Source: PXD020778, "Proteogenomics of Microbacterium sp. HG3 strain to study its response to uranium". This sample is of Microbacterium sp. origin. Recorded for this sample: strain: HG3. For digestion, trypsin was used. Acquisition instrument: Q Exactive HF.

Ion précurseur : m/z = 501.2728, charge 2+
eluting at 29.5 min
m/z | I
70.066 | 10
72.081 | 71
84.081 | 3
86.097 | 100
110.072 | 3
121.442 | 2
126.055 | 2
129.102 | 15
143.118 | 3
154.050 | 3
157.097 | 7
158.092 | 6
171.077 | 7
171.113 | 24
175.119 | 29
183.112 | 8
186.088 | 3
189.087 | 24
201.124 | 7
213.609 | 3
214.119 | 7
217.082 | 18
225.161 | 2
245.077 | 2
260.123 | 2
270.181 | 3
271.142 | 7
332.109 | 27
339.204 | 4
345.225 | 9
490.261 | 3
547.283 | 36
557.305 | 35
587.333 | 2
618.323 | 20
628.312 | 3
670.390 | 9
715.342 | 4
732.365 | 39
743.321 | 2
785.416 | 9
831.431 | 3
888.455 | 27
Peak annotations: y1 +R (175.119); y4 +SLD (490.261); y5 +G (547.283); y6 +A (618.323); y7 +N (732.365); y8 +V (831.431); y9 +G (888.455); b2 +IG (171.113); b3 +V (270.181); y1-NH3 (158.092); y7-NH3 (715.342); a2 (143.118); GV-CO internal (129.102); GV internal (157.097); SL-H2O internal (183.112); NA internal (186.088); SL internal (201.124); VN internal (214.119); GVN internal (271.142); V immonium (72.081); L/I immonium (86.097)
ID: IGVNAGSLDR
Match probability: 99%
Next best: -
Mods: none
Molecular formula: C41H72N14O15
Matched intensity: 70%
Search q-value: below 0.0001
Neutral mass: 1000.531 Da
Likely interfering peptide: SEDLPDAVR [z=2] - b2 (217.082); b3 (332.109); y3 (345.225); y5 (557.305); y6 (670.390); y7 (785.416)